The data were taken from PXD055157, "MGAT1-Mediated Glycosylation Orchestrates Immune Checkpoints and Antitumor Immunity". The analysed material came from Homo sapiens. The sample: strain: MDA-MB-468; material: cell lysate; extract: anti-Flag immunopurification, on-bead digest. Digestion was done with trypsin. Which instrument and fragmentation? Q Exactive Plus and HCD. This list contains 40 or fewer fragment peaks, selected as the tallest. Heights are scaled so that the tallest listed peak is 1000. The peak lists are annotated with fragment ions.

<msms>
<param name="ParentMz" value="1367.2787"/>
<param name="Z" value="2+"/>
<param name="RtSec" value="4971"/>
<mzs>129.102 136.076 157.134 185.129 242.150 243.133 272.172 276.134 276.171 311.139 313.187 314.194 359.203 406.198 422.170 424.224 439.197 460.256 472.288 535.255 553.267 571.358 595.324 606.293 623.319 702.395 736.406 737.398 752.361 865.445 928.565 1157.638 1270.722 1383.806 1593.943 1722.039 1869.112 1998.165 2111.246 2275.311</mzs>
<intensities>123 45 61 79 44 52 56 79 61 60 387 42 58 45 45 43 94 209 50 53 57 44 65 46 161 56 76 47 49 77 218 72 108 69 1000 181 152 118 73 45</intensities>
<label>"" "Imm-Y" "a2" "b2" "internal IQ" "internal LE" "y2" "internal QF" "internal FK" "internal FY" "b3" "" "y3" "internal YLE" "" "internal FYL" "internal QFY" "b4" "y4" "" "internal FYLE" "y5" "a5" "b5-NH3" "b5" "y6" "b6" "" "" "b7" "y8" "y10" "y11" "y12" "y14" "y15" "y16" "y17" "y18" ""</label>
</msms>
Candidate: AIQFYLEFKPLLLNDLLMVLSPR, probability 99%
Formula: C131H209N29O32S
Calculated monoisotopic mass: 2732.5339 Da
Error: +3.3 ppm
Intensity explained: 91%
Bond coverage: 17 of 22
Observed mass: 2732.543 Da